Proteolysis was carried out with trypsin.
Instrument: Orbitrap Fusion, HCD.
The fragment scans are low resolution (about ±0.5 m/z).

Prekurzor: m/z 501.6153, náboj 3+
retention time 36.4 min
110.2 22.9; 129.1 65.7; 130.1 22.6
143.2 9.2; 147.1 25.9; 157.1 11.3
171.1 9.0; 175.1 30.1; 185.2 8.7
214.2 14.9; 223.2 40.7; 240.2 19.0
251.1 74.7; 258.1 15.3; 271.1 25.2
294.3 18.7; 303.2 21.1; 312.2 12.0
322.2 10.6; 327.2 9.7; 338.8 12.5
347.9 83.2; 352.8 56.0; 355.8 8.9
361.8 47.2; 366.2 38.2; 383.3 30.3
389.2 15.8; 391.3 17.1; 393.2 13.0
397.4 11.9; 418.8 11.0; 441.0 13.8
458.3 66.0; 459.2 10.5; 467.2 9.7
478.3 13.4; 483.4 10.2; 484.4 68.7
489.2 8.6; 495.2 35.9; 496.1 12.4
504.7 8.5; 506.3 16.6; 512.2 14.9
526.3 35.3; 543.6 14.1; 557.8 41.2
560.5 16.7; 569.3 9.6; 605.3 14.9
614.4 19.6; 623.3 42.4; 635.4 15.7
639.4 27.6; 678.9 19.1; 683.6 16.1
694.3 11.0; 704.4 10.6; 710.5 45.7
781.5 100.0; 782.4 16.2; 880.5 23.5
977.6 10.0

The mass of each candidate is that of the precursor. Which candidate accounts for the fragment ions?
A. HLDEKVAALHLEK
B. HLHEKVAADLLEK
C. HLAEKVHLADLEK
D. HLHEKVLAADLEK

The answer is HLDEKVAALHLEK, option A.

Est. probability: 99%
What each peak is: 781.5 -> y7; 251.1 -> b2; 129.1 -> y1-H2O; 352.8 -> b6-H2O²⁺; 361.8 -> b6²⁺; 710.5 -> y6; 623.3 -> b5; 557.8 -> b10²⁺; 223.2 -> a2; 366.2 -> b3; 495.2 -> b4; 526.3 -> y4; 639.4 -> y5; 147.1 -> y1; 880.5 -> y8; 614.4 -> b11²⁺; 678.9 -> b12²⁺; 391.3 -> y7²⁺; 782.4 -> y7 13C; 683.6 -> y12²⁺; 389.2 -> y3; 258.1 -> y2-H2O; 605.3 -> b5-H2O or b11-H2O²⁺; 441.0 -> y8²⁺; 496.1 -> b4 13C; 312.2 -> b5²⁺; 397.4 -> b7²⁺; 704.4 -> b6-H2O; 977.6 -> b9; 467.2 -> a4; 569.3 -> y10²⁺; 355.8 -> y6²⁺; 489.2 -> b9²⁺; 504.7 -> y9²⁺